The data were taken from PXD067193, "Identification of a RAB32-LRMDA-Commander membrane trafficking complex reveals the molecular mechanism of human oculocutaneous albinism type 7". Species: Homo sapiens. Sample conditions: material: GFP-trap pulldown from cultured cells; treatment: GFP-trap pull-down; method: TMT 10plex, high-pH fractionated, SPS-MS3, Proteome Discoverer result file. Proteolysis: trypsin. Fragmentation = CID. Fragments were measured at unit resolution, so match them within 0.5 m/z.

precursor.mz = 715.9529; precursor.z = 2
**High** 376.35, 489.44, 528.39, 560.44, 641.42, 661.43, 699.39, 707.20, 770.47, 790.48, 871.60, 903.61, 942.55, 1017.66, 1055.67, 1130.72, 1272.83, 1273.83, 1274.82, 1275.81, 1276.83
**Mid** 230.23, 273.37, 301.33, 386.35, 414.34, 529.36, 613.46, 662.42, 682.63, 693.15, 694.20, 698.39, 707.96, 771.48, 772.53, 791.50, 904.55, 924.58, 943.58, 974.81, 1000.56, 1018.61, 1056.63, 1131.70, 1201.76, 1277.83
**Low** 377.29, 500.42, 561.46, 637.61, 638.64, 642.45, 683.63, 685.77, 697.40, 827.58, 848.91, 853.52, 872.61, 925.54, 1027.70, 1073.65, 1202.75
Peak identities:
y_1 +K[TMT6plex]	376.35
y_5	790.48
y_6 +I	903.61
y_8 +VA	1073.65
y_9 +G	1130.72
b_1 +[TMT6plex]-A	301.33
b_4 +GVA	528.39
b_5 +I	641.42
b_7 +LV	853.52
b_9 +SD	1055.67
y_5-H2O	772.53
a_1	273.37
a_4	500.42
a_5	613.46
a_9	1027.70
precursor-H2O 2+	707.20
y_1 isotope	377.29
b_4 isotope	529.36
b_5 isotope	642.45
y_5 isotope	791.50
y_6 isotope	904.55
b_9 isotope	1056.63
y_9 isotope	1131.70
Candidates, best first:
1. [TMT6plex]-AGVAILVSDK[TMT6plex] (confidence 0.99)
Modified residues: a TMT 6/10/11-plex tag on the N-terminus and a TMT 6/10/11-plex tag on K10; Chemical formula: C59[13C]8H117N13[15N]2O18; Monoisotopic mass: 1429.8910 Da; Precursor mass error: +0.2 ppm; Share of listed intensity explained: 43%; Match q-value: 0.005; Species: Homo sapiens; Neutral mass: 1429.891 Da